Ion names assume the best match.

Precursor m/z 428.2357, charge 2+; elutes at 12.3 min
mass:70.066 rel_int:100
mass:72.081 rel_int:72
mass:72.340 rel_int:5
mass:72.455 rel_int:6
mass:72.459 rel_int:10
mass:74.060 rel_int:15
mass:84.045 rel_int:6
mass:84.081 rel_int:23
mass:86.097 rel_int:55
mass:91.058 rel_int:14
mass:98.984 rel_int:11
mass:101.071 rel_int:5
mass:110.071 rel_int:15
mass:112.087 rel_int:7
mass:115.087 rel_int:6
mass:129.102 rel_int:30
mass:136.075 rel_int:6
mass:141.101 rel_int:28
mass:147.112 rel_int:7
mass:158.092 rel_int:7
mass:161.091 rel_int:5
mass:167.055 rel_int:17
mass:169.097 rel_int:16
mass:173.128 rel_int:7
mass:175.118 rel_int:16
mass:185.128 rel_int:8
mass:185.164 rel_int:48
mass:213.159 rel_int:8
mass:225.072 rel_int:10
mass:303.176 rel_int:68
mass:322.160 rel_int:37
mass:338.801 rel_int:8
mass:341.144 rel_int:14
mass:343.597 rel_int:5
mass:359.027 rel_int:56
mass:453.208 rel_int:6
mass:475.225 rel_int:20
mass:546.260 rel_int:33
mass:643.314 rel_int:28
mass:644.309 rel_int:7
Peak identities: y_1 +R (175.12), y_2 +Q (303.18), y_4 +GD (475.23), y_5 +A (546.26), y_6 +P (643.31), y_6 2+ (322.16), b_2 +VL (213.16), y_1-NH3 (158.09), a_2 (185.16), internal-PA-CO (141.10), internal-PA (169.10), internal-PAGD (341.14), immonium P (70.07), immonium V (72.08), immonium Q-NH3 (84.05), immonium L/I (86.10), immonium Q (101.07), immonium R-NH3 (112.09)
Assignment: VLPAGDQR [secure]
Molecular formula: C36H62N12O12; Matched intensity: 67%; Bonds covered: 5 of 7; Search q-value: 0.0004; Observed mass: 854.457 Da

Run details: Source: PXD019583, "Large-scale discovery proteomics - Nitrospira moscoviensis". Sample species: Nitrospira moscoviensis. Experimental condition: run type: fraction series; strain: M-1; genome: NZ_CP011801.1; material: cells; medium: NOB mineral salts medium with nitrite; setting: membrane bioreactor, steady state; extract: soluble protein fraction, high pH reversed-phase fractionated; fraction: high pH fraction 2. Digestion: trypsin. Note that the instrument was Q Exactive.